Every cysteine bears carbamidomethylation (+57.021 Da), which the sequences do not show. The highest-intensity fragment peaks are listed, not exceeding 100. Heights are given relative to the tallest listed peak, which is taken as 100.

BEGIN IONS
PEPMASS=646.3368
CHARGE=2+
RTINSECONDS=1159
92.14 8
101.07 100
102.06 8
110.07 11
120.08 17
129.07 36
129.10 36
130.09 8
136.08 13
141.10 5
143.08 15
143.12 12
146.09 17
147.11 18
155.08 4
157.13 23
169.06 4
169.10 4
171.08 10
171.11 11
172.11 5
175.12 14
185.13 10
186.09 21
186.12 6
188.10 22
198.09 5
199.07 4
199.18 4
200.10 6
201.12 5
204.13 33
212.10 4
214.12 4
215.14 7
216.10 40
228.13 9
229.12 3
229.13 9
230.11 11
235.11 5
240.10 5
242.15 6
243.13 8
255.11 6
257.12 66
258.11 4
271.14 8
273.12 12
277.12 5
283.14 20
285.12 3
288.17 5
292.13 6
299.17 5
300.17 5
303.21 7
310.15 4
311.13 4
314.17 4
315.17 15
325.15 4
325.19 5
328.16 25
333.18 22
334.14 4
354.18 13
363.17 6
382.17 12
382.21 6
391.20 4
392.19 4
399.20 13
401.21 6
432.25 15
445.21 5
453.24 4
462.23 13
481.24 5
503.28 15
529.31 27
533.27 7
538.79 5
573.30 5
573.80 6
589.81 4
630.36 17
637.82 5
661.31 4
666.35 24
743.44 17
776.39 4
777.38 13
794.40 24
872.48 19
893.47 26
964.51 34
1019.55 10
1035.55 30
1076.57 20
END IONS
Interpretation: NTGFELTPERK
Posterior probability: 0.99
Intensity explained: 24%; Species: Thermoclostridium stercorarium; Neutral mass: 1290.659 Da
Labelled peaks:
102.06: imm(E)
120.08: imm(F)
129.10: y1-18
130.09: y1-17
147.11: y1
188.10: a2
198.09: b2-18
199.07: b2-17
216.10: b2
255.11: b3-18
273.12: b3
303.21: y2
334.14: internal-GFE
529.31: y4
538.79: y9^2+
630.36: y5
637.82: p-17^2+
743.44: y6
872.48: y7
1019.55: y8
1076.57: y9

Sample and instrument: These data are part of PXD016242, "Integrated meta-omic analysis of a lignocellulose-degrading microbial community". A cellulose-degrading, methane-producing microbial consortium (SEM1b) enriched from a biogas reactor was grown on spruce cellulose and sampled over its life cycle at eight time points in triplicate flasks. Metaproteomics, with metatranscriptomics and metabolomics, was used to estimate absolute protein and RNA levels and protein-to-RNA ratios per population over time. Experimental condition: organism: SEM1b microbial consortium (Ruminiclostridium thermocellum, Coprothermobacter proteolyticus, Methanothermobacter thermautotrophicus and others); material: cells from culture; medium: spruce cellulose medium; time: 23 h. Proteins were proteolysed with trypsin. Tandem mass spectra were obtained on Q Exactive by means of HCD fragmentation.